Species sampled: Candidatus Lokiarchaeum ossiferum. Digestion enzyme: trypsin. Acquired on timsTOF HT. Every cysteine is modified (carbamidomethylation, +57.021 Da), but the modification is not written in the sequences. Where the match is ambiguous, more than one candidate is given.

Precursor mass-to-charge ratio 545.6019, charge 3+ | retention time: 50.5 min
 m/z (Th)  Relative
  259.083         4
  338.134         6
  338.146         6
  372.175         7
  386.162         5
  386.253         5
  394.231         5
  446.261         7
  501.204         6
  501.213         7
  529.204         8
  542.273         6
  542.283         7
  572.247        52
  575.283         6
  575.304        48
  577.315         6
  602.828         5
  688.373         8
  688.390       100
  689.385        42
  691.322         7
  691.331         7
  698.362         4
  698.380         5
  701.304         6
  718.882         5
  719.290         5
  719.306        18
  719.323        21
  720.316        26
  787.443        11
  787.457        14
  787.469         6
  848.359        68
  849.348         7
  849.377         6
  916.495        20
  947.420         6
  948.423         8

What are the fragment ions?
y4+ 446.261
y5+ +E 575.304
y6+ +I 688.390
y7+ +V 787.457
y7++ 394.231
y8+ +E 916.495
b3+ +AHE 338.146
b4+ +Y 501.213
b5+ +A 572.247
b6+ +F 719.323
b7+ +E 848.359
b8+ +V 947.420
b6-H2O+ 701.304
a6+ 691.322
int(IEE) 372.175

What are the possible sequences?
AHEYAFEVIEEVAK 99%

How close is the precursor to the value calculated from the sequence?
Calculated m/z 545.6069 implies an error of -9.1 ppm.

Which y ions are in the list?
y4, y5, y6, y7 and y8.

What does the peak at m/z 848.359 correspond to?
The peak at m/z 848.359 comes from b7+, that is, the first 7 residues (AHEYAFE), charge 1+.